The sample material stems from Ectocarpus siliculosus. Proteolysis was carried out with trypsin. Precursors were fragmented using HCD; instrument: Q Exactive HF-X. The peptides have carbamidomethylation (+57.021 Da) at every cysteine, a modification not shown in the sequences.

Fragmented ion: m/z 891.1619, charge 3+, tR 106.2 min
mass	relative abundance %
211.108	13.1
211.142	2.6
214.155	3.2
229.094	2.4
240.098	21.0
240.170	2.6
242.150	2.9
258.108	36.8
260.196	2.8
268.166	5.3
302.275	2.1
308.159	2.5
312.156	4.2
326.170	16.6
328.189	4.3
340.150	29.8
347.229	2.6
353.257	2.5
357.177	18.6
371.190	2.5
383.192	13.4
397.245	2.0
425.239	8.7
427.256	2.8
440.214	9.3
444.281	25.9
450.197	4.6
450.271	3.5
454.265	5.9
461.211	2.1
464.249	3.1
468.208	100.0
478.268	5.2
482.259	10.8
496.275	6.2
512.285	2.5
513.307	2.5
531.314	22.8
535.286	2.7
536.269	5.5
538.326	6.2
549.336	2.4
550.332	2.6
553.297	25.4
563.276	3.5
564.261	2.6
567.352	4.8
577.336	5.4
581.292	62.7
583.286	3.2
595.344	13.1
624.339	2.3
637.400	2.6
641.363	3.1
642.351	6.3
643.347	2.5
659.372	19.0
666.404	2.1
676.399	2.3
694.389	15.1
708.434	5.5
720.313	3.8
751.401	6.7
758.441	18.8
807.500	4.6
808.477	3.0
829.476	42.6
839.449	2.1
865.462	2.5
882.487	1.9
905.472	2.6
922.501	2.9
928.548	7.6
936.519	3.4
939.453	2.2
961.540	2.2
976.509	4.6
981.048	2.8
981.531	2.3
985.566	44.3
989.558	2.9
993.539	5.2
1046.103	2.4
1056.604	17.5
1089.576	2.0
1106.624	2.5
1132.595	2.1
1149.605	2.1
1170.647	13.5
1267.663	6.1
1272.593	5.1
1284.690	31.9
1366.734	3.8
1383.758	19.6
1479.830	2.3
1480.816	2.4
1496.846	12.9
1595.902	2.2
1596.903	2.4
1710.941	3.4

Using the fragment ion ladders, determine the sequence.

Precursor m/z 891.1619, charge 3+, neutral mass 2670.464 Da.

y series (read from the C-terminus; start 19.018, water plus a proton):
y2 260.196: +241.178 = perhaps K + L/I (order unknown)
y3 347.229: +87.033 = S
y4 444.281: +97.052 = P
y5 531.314: +87.033 = S
y6 659.372: +128.058 = Q
y7 758.441: +99.069 = V
y8 829.476: +71.035 = A
y9 928.548: +99.072 = V
y10 985.566: +57.018 = G
y11 1056.604: +71.038 = A
y12 1170.647: +114.043 = N
y13 1284.690: +114.043 = N
y14 1383.758: +99.068 = V
y15 1496.846: +113.088 = L/I
y16 1595.902: +99.056 = V
y17 1710.941: +115.039 = D
Taking the last y ion from MH+ leaves 960.53 = an unread stretch

The b ladder begins at 1.007 (a proton) and is read from the N-terminus:
b ion 211.108: +210.101 = an unread stretch
b ion 340.150: +129.042 = E
b ion 468.208: +128.058 = Q
b ion 581.292: +113.084 = L/I
b ion 751.401: +170.109 = perhaps A + V, or G + L/I (order unknown)
b ion 961.540: +210.139 = perhaps L/I + P (order unknown)

What the steps support is [210.101 Da]EQL[170.109 Da][210.139 Da]DVLVNNAGVAVQSPS[241.178 Da]; they leave the rest open. Mass does not tell L from I, so L stands for either.

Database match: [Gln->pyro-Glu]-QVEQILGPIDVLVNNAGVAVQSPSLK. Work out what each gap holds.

210.101 Da is [Gln->pyro-Glu]-QV, whose residues add up to 210.100.
170.109 Da is LG, whose residues add up to 170.106.
210.139 Da is PI, whose residues add up to 210.137.
241.178 Da is LK, whose residues add up to 241.179.
Calculated mass 2670.459 Da; observed 2670.464 Da.

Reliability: 99%
Peaks accounted for: 260.196 (y2), 347.229 (y3), 444.281 (y4), 531.314 (y5), 659.372 (y6), 758.441 (y7), 829.476 (y8), 928.548 (y9), 985.566 (y10), 1056.604 (y11), 1170.647 (y12), 1284.690 (y13), 1383.758 (y14), 1496.846 (y15), 1595.902 (y16), 1710.941 (y17), 989.558 (y20++), 1046.103 (y21++), 211.108 (b2), 340.150 (b3), 468.208 (b4), 581.292 (b5), 751.401 (b7), 961.540 (b9), 427.256 (y4-NH3), 513.307 (y5-H2O), 641.363 (y6-H2O), 642.351 (y6-NH3), 1267.663 (y13-NH3), 1366.734 (y14-NH3), 981.048 (y20-NH3++), 450.197 (b4-H2O), 563.276 (b5-H2O), 564.261 (b5-NH3), 312.156 (a3), 440.214 (a4), 553.297 (a5), 214.155 (int QI-CO), 229.094 (int NN), 240.098 (int EQ-H2O), 242.150 (int QI), 258.108 (int EQ), 268.166 (int LGP), 326.170 (int PID), 328.189 (int IDV), 357.177 (int VEQ), 371.190 (int EQI), 383.192 (int GPID), 425.239 (int PIDV), 538.326 (int PIDVL), 1596.903 (y16 13C)